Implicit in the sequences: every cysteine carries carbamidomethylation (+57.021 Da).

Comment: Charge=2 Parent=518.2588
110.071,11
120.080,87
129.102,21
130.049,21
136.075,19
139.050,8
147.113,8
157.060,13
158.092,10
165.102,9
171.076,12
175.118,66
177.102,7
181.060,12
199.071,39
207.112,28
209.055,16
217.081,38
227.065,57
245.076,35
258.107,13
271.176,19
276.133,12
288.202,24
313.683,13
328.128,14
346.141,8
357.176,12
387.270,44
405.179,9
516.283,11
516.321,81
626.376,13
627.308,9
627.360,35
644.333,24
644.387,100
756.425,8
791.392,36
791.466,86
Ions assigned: {"y1": 175.118, "y2": 288.202, "y3": 387.270, "b2": 245.076, "y1-NH3": 158.092, "y2-NH3": 271.176, "y5-H2O^2": 313.683, "b2-H2O": 227.065, "a1": 130.049, "a2": 217.081, "QE internal": 258.107, "FQ internal": 276.133, "QEV internal": 357.176, "immonium F": 120.080}
Top hit: [Acetyl]-DSFQEVLR, probability 99%
Mods: acetylation on the N-terminus
Chemical formula: C45H70N12O16
Monoisotopic mass: 1034.5033 Da
Precursor error: -0.2 ppm
Matched intensity: 42%
Bonds covered: 4 of 7
Protein's organism: Homo sapiens
Order taken from the database: D1-S2, F3-E5

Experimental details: The sample was sourced from Homo sapiens. Experimental condition: clinical group: histologically normal; time: adult; material: gallbladder; extract: SDS-PAGE gel protein fractionation; method: gel fractionation, LTQ Orbitrap Elite; fraction: 05. Proteins were cut into peptides with trypsin. Note that fragmentation was by HCD.